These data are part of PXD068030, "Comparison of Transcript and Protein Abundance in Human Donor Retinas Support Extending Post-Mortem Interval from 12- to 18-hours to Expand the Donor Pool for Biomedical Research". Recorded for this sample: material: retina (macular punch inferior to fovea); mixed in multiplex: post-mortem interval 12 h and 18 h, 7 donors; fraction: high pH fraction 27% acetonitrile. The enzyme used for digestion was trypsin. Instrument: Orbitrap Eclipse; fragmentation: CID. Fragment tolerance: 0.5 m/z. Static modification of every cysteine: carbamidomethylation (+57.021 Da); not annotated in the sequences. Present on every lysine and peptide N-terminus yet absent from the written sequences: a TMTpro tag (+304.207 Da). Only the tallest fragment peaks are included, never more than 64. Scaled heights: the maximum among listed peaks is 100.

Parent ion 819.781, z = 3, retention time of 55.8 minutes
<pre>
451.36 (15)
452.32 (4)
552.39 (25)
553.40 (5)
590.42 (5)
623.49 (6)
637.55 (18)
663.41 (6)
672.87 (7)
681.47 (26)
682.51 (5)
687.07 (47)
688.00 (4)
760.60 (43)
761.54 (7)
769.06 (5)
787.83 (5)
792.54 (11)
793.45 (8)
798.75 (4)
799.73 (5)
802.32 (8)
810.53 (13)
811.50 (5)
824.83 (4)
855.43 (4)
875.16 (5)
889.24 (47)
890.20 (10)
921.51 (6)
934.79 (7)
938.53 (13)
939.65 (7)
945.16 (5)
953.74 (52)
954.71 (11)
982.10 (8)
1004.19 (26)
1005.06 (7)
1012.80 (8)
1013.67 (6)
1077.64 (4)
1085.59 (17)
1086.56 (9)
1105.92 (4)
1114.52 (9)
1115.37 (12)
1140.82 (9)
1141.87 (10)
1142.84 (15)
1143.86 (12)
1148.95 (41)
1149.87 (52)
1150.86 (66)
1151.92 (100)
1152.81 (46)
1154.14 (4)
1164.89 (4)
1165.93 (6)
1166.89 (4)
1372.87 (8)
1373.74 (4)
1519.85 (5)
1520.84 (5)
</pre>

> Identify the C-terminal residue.
Lysine (K).

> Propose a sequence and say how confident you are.
ERPPAPSSFVFQEETK (confident, 99%)

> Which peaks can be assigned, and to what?
451.36: y1
552.39: y2
681.47: y3
810.53: y4
938.53: y5
1085.59: y6
1012.80: y15 2+
590.42: b2
855.43: b5
637.55: b9 2+
1372.87: b10
687.07: b10 2+
1519.85: b11
760.60: b11 2+
889.24: b13 2+
953.74: b14 2+
1004.19: b15 2+
663.41: y3-H2O
792.54: y4-H2O
921.51: y5-NH3
452.32: y1 isotope
553.40: y2 isotope
682.51: y3 isotope
811.50: y4 isotope
939.65: y5 isotope
1086.56: y6 isotope
1373.74: b10 isotope
1520.84: b11 isotope

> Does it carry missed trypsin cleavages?
Missed sites: 0.

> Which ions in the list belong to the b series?
b2, b5, b9, b10, b11, b13, b14 and b15.

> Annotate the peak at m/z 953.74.
m/z 953.74 is labelled b14 2+, which refers to the first 14 residues (ERPPAPSSFVFQEE), charge 2+.